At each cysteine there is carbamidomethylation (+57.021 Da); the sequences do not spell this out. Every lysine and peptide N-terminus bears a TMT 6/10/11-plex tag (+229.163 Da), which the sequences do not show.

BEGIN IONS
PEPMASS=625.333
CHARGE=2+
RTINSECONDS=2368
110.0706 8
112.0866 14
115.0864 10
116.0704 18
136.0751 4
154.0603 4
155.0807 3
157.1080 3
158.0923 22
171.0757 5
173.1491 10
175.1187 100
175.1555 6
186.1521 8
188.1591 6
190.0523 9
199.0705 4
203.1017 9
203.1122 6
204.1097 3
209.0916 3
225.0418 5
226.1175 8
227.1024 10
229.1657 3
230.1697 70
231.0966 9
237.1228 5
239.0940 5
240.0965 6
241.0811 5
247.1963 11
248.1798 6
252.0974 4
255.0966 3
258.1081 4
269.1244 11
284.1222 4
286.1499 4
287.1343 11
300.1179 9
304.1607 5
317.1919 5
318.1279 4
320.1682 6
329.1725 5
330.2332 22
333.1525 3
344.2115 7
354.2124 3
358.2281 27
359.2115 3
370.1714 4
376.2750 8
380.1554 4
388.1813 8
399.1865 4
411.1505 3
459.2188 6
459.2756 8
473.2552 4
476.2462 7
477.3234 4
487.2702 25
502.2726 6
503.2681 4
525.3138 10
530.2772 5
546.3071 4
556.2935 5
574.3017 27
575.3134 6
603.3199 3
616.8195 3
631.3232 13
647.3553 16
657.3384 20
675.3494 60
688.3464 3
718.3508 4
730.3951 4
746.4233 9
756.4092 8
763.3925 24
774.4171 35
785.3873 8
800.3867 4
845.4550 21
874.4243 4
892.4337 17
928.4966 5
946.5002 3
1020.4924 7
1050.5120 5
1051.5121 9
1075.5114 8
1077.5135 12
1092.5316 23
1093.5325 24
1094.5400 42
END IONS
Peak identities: y1 at 175.1187 | y2 at 304.1607 | y4 at 476.2462 | y5 at 575.3134 | y7 at 763.3925 | y8 at 892.4337 | b1 at 358.2281 | b2 at 487.2702 | b3 at 574.3017 | b4 at 675.3494 | b5 at 774.4171 | b6 at 845.4550 | b7 at 946.5002 | y1-H2O at 157.1080 | y1-NH3 at 158.0923 | y2-H2O at 286.1499 | y2-NH3 at 287.1343 | y3-NH3 at 388.1813 | y4-NH3 at 459.2188 | y8-H2O at 874.4243 | b3-H2O at 556.2935 | b4-H2O at 657.3384 | b5-H2O at 756.4092 | b7-H2O at 928.4966 | a1 at 330.2332 | a2 at 459.2756 | a3 at 546.3071 | a4 at 647.3553 | a5 at 746.4233 | parent-NH3^2 at 616.8195 | internal-TE-CO at 203.1017 | internal-TE at 231.0966 | internal-EST-H2O at 300.1179 | internal-EST at 318.1279 | immonium R-NH3 at 112.0866 | whole tag at 230.1697
Best match: QESTVATER, probability 99%
Modifications: only the fixed ones
Elemental formula: C48[13C]4H89N14[15N]O20
Theoretical neutral mass: 1248.6513 Da
Backbone bonds with an ion: 8 of 8
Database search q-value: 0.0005
Protein match: Pinin (PNN, Q9H307)
Location: 158-166
Organism: Homo sapiens
Precursor neutral mass: 1248.651 Da

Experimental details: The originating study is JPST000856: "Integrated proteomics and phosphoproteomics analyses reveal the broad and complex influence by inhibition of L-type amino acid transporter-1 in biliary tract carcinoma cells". The sample material stems from Homo sapiens. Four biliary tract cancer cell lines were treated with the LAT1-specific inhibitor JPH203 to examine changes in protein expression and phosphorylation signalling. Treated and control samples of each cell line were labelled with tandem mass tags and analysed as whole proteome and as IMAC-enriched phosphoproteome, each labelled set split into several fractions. The digest was prepared with trypsin. Instrument | Q Exactive.